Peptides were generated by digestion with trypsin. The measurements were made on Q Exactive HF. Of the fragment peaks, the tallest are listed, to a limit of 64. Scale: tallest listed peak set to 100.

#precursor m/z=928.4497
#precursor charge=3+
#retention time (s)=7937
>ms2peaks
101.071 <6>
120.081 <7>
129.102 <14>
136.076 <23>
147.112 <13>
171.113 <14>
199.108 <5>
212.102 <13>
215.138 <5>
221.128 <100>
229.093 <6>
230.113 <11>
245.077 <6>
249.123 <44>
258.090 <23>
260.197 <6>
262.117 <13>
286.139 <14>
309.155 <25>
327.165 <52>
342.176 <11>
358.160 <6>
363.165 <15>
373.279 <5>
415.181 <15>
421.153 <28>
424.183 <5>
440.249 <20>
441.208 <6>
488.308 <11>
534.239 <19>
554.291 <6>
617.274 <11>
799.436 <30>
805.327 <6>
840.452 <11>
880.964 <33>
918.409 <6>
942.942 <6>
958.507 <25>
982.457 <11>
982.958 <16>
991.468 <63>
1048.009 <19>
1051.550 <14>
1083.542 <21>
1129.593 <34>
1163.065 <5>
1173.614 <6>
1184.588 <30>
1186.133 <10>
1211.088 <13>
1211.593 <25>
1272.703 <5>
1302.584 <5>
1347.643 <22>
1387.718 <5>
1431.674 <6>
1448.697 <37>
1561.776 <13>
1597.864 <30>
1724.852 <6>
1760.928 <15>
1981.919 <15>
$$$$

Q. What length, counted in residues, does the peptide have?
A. The peptide has 23 residues.

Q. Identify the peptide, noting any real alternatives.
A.
1. TFNPTQLPC[Carbamidomethyl]YITYTNENTHDIIK	0.99

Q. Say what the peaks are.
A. {"y1": 147.112, "y2": 260.197, "y3": 373.279, "y4": 488.308, "y7": 840.452, "y9": 1083.542, "y10": 1184.588, "y11": 1347.643, "y12": 1448.697, "y13": 1561.776, "y14": 1724.852, "y15++": 942.942, "y16": 1981.919, "y16++": 991.468, "y17++": 1048.009, "y20++": 1211.088, "b2": 249.123, "b3": 363.165, "y1-H2O": 129.102, "y12-NH3": 1431.674, "y16-H2O++": 982.457, "y16-NH3++": 982.958, "a2": 221.128, "internal PT-CO": 171.113, "internal PT": 199.108, "internal NP": 212.102, "internal IT": 215.138, "internal TQ": 230.113, "internal PC[Carbamidomethyl]": 258.090, "internal FN": 262.117, "internal PTQ-H2O": 309.155, "internal PTQ": 327.165, "internal PC[Carbamidomethyl]Y": 421.153, "internal PTQL": 440.249, "internal NPTQ": 441.208, "internal LPC[Carbamidomethyl]Y": 534.239, "Imm-Q": 101.071, "Imm-F": 120.081, "Imm-Y": 136.076, "y20++ M+1": 1211.593}

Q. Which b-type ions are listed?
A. b2 and b3.

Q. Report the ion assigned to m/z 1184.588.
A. The m/z 1184.588 peak is y10, meaning the last 10 residues (TNENTHDIIK), charge 1+.

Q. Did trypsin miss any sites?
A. None present.

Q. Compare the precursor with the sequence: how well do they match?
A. With a calculated m/z of 928.4497, the error comes to 0.0 ppm.